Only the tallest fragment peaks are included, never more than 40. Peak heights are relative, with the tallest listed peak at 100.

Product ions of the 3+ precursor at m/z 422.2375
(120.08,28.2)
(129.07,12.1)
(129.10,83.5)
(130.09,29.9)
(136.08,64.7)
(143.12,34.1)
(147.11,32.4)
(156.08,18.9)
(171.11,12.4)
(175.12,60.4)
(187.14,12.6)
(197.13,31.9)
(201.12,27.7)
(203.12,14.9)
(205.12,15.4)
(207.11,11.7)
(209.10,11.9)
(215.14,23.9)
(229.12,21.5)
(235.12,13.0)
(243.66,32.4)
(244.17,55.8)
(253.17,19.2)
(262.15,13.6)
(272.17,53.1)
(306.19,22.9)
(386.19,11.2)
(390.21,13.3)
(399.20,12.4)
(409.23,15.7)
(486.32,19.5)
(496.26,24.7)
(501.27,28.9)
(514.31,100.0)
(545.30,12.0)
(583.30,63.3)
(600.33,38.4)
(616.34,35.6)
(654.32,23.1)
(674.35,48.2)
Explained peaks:
y1 +R: 175.12
y2 +P: 272.17
y3 +H: 409.23
y3++: 205.12
y4 +S: 496.26
y5 +S: 583.30
y6 +A: 654.32
b4: 514.31
b5++ +P: 306.19
b2-NH3: 253.17
a4: 486.32
imm(F): 120.08
Peptide call: LRPFPASSHPR
Probability correct: 0.99
Modified residues: none; Calculated monoisotopic mass: 1263.6836 Da; Intensity explained: 37%; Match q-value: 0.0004; Protein match: Calmodulin-regulated spectrin-associated protein 1 (CAMSAP1, Q5T5Y3); Residues: 1133-1143; Cleavage: one end was not made by the enzyme; Residues whose order the peaks leave open: L1-F4

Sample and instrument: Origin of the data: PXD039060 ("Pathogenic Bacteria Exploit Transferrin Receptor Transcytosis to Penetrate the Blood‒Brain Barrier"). Biological source: Homo sapiens. The proteins underwent trypsin digestion. Fragment spectra were generated by HCD and measured on Q Exactive HF.